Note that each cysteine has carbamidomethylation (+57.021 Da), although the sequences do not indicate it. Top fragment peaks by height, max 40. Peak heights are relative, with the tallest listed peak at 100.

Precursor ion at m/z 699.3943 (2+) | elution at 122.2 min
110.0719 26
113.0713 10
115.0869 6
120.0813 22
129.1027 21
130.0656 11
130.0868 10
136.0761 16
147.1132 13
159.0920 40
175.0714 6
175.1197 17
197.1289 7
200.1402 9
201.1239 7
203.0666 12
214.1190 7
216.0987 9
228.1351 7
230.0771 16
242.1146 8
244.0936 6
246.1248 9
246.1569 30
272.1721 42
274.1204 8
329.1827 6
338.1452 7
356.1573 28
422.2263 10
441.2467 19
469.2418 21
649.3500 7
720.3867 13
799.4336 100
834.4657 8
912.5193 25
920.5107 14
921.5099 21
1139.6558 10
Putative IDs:
- RTN[+0.9840]IIPVIEDAR [tentative]
- R[+0.9840]TNIIPVLEDAR [doubtful]
- RTN[+0.9840]IIPVLEDAR [doubtful]
Neutral mass: 1396.774 Da
Peak annotations, assuming the first: 799.4336 (y7), 246.1569 (y2), 356.1573 (b3-17), 912.5193 (y8), 469.2418 (b4-17), 175.1197 (y1)

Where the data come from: The biological material was derived from Homo sapiens. Experimental condition: material: colon mucosa biopsy; clinical group: rheumatoid arthritis, gastrointestinal healthy; method: label-free LC-MS/MS, Q Exactive Plus, positive DDA. Proteins were digested with trypsin. Acquired with HCD fragmentation.